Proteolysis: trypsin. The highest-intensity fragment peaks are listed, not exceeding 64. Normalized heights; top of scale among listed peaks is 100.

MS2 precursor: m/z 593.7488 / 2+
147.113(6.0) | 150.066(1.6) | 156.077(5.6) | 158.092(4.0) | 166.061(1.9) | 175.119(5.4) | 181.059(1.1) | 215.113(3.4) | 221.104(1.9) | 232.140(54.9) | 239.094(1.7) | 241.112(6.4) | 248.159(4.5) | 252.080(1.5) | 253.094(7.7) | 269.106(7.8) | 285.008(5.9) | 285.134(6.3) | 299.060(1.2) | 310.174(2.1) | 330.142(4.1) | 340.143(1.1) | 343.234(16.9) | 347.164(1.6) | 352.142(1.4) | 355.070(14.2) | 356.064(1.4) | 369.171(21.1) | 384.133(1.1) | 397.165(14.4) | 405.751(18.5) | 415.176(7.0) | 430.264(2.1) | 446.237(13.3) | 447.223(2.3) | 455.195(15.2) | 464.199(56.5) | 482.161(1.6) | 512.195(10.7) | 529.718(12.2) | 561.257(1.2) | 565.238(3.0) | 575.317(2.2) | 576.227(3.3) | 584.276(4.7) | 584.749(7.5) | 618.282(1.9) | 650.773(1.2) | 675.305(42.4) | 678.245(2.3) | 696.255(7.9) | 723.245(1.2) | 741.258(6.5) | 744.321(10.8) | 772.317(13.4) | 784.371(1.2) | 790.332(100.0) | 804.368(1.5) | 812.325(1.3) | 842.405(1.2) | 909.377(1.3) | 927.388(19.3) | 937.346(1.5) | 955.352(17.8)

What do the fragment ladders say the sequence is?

The precursor ion (m/z 593.7488, charge 2+) has a neutral mass of 1185.483 Da.

y-ion series, C-terminus onward, starting at 19.018 (water plus a proton):
y1 175.119: +156.101 = R
y2 232.140: +57.021 = G
y3 347.164: +115.024 = D
y4 446.237: +99.073 = V
y5 561.257: +115.020 = D
y6 618.282: +57.025 = G
y7 675.305: +57.023 = G
y8 790.332: +115.027 = maybe D
y9 927.388: +137.056 = H
What is left from the last y ion to MH+: 259.10 = possibly C + R, or M + Q

Stepping through the b ions from the N-terminus, beginning from a proton (1.007):
b? 397.165: +396.158 = a stretch that the mass alone does not identify
b? 512.195: +115.030 = maybe D
b? 741.258: +229.063 = possibly D + N
b? 955.352: +214.094 = possibly D + V
MH+ less water exceeds the last b ion by 213.13, corresponding to possibly G + R, or N + V

These steps get as far as <259.10>H<115.030>GGDVDGR, leaving the gaps open.

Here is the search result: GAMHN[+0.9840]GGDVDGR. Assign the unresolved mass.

Gap 259.10 -> GAM (259.099)
Gap 115.030 -> N[+0.9840] (115.027)
The whole peptide comes to 1185.483 Da, against 1185.483 measured.

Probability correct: 99%
Assignments: 158.09 y1-NH3, 175.12 y1, 215.11 y2-NH3, 232.14 y2, 241.11 int MH-CO, 253.09 int HN[+0.9840], 269.11 int MH, 330.14 y3-NH3, 340.14 int AMH, 347.16 y3, 369.17 a4, 384.13 int MHN[+0.9840], 397.17 b4, 446.24 y4, 455.20 y9-H2O 2+, 464.20 y9 2+, 512.20 b5, 529.72 y10 2+, 561.26 y5, 565.24 y11 2+, 584.75 prec-H2O 2+, 618.28 y6, 675.31 y7, 723.25 b8-H2O, 741.26 b8, 772.32 y8-H2O, 790.33 y8, 909.38 y9-H2O, 927.39 y9, 937.35 b10-H2O, 955.35 b10